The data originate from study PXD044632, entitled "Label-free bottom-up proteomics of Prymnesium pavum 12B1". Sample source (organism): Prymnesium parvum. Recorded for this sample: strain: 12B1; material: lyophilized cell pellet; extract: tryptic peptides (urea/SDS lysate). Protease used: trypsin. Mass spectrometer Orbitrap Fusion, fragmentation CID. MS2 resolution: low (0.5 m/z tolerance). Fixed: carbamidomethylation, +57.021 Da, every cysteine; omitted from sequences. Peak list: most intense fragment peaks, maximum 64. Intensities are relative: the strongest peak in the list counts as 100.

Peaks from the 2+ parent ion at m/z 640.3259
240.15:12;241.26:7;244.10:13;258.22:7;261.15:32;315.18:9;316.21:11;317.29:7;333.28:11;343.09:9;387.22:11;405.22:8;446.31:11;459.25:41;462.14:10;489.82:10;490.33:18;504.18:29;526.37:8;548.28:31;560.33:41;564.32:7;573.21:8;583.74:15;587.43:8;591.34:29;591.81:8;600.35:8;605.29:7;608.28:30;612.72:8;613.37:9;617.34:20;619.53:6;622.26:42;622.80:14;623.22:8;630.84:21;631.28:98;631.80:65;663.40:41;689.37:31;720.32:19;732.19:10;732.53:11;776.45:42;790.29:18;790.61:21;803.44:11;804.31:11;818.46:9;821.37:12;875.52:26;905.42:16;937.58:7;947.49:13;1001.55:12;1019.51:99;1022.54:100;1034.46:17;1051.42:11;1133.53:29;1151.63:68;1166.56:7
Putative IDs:
* KEFGEENISVK (almost certain)
Elemental formula: C56H90N14O20
Monoisotopic mass: 1278.6456 Da
Precursor error: -6.5 ppm
Cleavages seen: 10 of 10
Neutral mass: 1278.637 Da
Order taken from the database: none
Matched peaks:
- 1022.54: y9
- 631.28: p-H2O²⁺
- 1151.63: y10
- 560.33: y5
- 689.37: y6
- 591.34: b5
- 1133.53: b10
- 875.52: y8
- 720.32: b6
- 1034.46: b9
- 947.49: b8
- 240.15: b2-H2O
- 446.31: y4
- 333.28: y3
- 316.21: y3-NH3
- 387.22: b3-H2O
- 462.14: b4
- 315.18: y3-H2O
- 818.46: y7
- 573.21: b5-H2O
- 405.22: b3
- 258.22: b2